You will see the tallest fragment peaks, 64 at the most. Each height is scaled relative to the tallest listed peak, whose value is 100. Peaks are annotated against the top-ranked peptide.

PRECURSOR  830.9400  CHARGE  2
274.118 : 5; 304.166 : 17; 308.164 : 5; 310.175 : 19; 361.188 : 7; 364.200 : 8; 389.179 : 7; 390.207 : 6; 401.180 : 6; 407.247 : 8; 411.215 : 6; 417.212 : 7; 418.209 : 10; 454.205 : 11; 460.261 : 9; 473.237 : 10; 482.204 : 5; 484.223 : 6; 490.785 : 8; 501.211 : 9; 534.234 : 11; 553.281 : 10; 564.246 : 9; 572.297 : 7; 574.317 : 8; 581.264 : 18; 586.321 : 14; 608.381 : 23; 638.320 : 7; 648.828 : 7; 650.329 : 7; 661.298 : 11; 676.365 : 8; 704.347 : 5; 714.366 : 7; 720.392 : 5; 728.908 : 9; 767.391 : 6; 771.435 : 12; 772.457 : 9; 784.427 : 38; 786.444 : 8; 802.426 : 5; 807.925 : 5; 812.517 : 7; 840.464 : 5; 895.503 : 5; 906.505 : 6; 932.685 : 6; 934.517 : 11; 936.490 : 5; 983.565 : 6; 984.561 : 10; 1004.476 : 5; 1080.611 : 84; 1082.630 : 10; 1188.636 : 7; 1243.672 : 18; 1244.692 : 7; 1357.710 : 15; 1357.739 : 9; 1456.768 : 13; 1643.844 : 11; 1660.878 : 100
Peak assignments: y(2) +YK (310.175), y(3) +Y (473.237), y(4) +L (586.321), y(6) +PT (784.427), y(8) +AK (983.565), y(9) +P (1080.611), y(10) +Y (1243.672), y(11) +N (1357.710), y(12) +V (1456.768), y(12)(2+) (728.908), y(13)(2+) +F (802.426), b(3) +GFV (304.166), b(4) +N (418.209), b(5) +Y (581.264), b(11) (1188.636), b(12)(2+) +Y (676.365), y(6)-17 (767.391), y(7)-17 (895.503), y(12)-17(2+) (720.392), b(4)-17 (401.180), b(5)-17 (564.246), b(6)-17 (661.298), a(5) (553.281), prec (1660.878), internal FVN (361.188), internal PTLYY (638.320)
ID: GFVNYPAKPTLYYK [0.99]
PTMs: none
Elemental formula: C82H117N17O20
Monoisotopic mass: 1659.8661 Da
Precursor error: -0.4 ppm
Explained intensity: 60%
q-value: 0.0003
Source protein: Beta-2-glycoprotein 1 (APOH, P02749)
Location: 214-227
Organism: Homo sapiens
Precursor neutral mass: 1659.865 Da
Order not shown by the fragments: A7-K8, P9-T10, Y13-K14

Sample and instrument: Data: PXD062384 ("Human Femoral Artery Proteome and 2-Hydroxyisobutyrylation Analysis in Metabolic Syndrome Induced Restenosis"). Material from Homo sapiens was analysed. Protein cleavage by trypsin. The spectra were recorded on timsTOF Pro. The peak lists were processed by MaxQuant, which moves fragments of known charge to their 1+ m/z.